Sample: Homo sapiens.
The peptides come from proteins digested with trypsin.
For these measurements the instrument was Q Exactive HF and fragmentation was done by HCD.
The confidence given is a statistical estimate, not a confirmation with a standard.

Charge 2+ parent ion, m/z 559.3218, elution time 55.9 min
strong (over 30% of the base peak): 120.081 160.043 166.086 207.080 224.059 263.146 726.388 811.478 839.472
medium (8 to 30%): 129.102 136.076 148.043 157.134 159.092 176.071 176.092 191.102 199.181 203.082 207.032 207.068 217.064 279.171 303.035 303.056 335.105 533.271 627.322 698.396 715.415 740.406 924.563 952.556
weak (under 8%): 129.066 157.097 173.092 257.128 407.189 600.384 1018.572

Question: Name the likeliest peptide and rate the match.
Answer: VGAERNVLIF
Conf.: firm, 99%

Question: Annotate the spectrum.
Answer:
- immonium F, 120.081
- int GA, 129.066
- a2, 129.102
- b2, 157.097
- y1, 166.086
- y2, 279.171
- b6, 627.322
- a7, 698.396
- b7, 726.388
- a8, 811.478
- b8, 839.472
- a9, 924.563
- b9, 952.556
- y9, 1018.572

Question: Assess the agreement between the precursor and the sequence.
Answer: By calculation the m/z is 559.3218, which means an error of -0.1 ppm.